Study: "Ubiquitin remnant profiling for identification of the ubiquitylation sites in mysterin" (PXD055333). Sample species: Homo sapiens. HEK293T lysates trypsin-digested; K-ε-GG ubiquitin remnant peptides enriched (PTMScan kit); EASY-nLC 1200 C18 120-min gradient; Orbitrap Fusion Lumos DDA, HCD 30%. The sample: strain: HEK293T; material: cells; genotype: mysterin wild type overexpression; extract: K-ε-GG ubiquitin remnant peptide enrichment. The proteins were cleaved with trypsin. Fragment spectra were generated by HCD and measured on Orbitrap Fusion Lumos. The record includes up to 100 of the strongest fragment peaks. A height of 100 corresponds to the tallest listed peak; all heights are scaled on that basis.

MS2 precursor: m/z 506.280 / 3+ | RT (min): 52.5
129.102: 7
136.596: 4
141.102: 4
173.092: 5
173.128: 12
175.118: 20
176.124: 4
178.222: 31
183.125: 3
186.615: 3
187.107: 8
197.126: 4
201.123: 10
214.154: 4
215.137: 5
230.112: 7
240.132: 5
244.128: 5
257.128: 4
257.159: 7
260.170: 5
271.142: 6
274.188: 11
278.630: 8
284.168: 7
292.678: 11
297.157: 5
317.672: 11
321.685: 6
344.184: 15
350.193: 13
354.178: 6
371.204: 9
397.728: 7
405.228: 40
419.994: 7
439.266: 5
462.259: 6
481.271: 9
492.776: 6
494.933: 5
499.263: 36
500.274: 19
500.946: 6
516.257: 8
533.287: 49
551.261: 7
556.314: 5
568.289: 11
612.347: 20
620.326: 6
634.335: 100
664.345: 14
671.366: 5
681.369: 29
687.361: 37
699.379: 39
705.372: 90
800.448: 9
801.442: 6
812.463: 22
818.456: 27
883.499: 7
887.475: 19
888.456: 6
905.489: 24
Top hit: K[GG]QQISLATQMVR
Estimated probability: 0.99
Modifications: a diglycine remnant of ubiquitin on K1
Elemental formula: C63H113N21O20S
Intensity explained: 76%
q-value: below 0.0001
Peak identities: 173.092 is internal AT, 173.128 is internal IS-CO, 175.118 is y1+, 201.123 is internal IS, 230.112 is internal TQ, 257.159 is y2-NH3+, 274.188 is y2+, 317.672 is y5++, 344.184 is y6-H2O++, 350.193 is b5++, 354.178 is b2-NH3+, 371.204 is b2+, 397.728 is b6-H2O++, 405.228 is y3+, 492.776 is b8++, 499.263 is b3+, 500.274 is precursor-H2O+++, 516.257 is y4-NH3+, 533.287 is y4+, 612.347 is b4+, 634.335 is y5+, 681.369 is b5-H2O+, 687.361 is y6-H2O+, 699.379 is b5+, 705.372 is y6+, 800.448 is y7-H2O+, 812.463 is b6+, 818.456 is y7+, 883.499 is b7+, 887.475 is y8-H2O+, 888.456 is y8-NH3+, 905.489 is y8+